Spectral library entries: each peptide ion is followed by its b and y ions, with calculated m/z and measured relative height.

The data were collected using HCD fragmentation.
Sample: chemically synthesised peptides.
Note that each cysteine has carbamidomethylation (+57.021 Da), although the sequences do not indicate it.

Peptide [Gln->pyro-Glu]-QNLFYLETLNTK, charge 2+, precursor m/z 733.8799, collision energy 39
147.113 0.150 y1
226.082 0.140 b2
248.160 0.220 y2
339.166 1.000 b3
362.203 0.430 y3
475.287 0.160 y4
486.235 0.250 b4
576.335 0.250 y5
649.298 0.030 b5
705.378 0.250 y6
818.462 0.290 y7
981.525 0.170 y8
1128.594 0.030 y9

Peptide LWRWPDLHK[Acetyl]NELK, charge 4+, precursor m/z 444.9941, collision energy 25
147.113 0.050 y1
260.197 0.070 y2
300.171 0.010 b2
321.679 0.030 b4++
337.198 0.010 y5++
379.208 0.020 y9+++
405.727 0.040 y6++
427.719 0.010 b6++
456.272 0.020 b3
462.269 0.260 y7++
463.579 0.010 b10+++
493.269 0.200 y11+++
503.282 0.020 y4
506.593 0.020 b11+++
519.783 0.030 y8++
555.295 1.000 y12+++
568.309 0.130 y9++
642.351 0.010 b4
661.349 0.010 y10++
673.388 0.060 y5
694.865 0.030 b10++
759.386 0.070 b11++
810.447 0.010 y6
854.431 0.020 b6

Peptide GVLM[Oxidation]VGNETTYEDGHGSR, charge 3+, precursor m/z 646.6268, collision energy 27
157.097 0.140 b2
175.119 0.030 y1
257.130 0.020 y5++
270.181 0.180 b3
314.644 0.020 y6++
319.172 0.080 y3
417.217 0.180 b4
460.696 0.040 y8++
511.220 0.030 y9++
513.253 0.090 y5
516.285 0.080 b5
561.744 0.070 y10++
626.265 0.070 y11++
628.280 0.100 y6
683.287 0.140 y12++
711.798 1.000 y13++
757.322 0.150 y7
761.332 0.810 y14++
834.850 0.510 y15++
891.392 0.270 y16++
920.386 0.160 y8
1021.433 0.110 y9
1122.481 0.080 y10
1251.524 0.030 y11

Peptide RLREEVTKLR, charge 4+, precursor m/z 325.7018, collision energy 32
175.119 0.460 y1
213.650 0.110 b3++
270.192 0.050 b2
278.172 0.220 b4++
288.203 0.690 y2
342.693 1.000 b5++
392.227 0.080 b6++
416.298 0.240 y3
442.751 0.030 b7++
506.799 0.020 b8++
517.346 0.090 y4
684.379 0.020 b5